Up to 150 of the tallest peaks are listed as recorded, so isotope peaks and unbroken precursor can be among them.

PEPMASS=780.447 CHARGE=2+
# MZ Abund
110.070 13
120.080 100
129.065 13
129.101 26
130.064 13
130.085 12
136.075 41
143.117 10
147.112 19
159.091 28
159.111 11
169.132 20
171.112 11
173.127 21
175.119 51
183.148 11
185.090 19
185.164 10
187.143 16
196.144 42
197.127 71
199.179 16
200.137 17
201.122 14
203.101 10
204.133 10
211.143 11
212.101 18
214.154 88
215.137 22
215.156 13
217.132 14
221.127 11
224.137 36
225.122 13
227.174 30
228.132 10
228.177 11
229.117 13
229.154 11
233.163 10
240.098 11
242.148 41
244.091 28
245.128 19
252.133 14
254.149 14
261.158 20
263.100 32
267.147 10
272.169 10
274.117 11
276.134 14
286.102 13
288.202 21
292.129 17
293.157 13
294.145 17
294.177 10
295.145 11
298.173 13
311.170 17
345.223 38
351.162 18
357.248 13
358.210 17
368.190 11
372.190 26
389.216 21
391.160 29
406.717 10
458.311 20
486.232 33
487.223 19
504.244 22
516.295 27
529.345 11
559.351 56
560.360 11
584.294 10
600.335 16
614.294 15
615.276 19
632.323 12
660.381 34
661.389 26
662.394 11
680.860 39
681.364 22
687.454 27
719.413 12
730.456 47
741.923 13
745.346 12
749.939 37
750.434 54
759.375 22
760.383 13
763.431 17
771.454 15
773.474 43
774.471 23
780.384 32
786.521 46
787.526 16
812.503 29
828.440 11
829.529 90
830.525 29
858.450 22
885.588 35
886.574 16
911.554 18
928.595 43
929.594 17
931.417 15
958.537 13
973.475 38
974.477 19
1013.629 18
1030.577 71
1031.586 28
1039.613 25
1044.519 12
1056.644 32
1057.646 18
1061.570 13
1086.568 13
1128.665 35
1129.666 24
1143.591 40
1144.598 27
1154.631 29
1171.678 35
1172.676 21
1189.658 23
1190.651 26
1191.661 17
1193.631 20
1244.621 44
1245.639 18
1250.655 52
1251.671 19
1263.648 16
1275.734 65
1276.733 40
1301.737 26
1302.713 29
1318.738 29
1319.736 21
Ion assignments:
175.12 y1
288.20 y2
345.22 y3
458.31 y4
559.35 y5
730.46 y6
829.53 y7
928.60 y8
1056.64 y9
1171.68 y10
1318.74 y11
242.15 b2
389.22 b3
504.24 b4
812.50 y7-NH3
911.55 y8-NH3
1039.61 y9-NH3
1154.63 y10-NH3
1301.74 y11-NH3
224.14 b2-H2O
225.12 b2-NH3
372.19 b3-NH3
486.23 b4-H2O
487.22 b4-NH3
614.29 b5-H2O
615.28 b5-NH3
214.15 a2
771.45 precursor-H2O^2+
391.16 int(FDQ)
120.08 F immonium
215.16 a2 M+1
929.59 y8 M+1
1057.65 y9 M+1
1172.68 y10 M+1
1319.74 y11 M+1
ID: QLFDQVVK(+43.01)TIGLR - 0.90
Formula: C70H118N20O20; Theoretical neutral mass: 1558.8831 Da; Explained intensity: 32%; Cleavages seen: 11 of 12; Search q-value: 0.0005; Observed mass: 1558.879 Da; Order not fixed by the main ion series: Q1-L2

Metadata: The sample was sourced from Homo sapiens. Recorded for this sample: material: saliva. Proteins were subjected to digestion with trypsin. Instrument = Q Exactive; fragmentation = HCD.